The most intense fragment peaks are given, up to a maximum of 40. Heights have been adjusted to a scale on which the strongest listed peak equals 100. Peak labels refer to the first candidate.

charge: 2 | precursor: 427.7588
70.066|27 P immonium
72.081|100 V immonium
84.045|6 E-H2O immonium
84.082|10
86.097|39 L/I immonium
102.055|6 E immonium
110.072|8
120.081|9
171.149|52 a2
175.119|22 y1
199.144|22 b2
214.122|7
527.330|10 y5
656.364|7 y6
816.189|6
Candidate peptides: {"VVEPAALR": "90%"}
Modifications: none | Chemical formula: C38H67N11O11 | Calculated monoisotopic mass: 853.5022 Da | Backbone bonds with an ion: 3 of 7 | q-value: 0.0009 | Order not shown by the fragments: P4-L7

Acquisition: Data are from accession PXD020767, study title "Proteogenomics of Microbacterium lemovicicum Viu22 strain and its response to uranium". In terms of species, the sample is from Microbacterium sp. LEw-1055. Enzyme: trypsin. Which instrument? Q Exactive HF.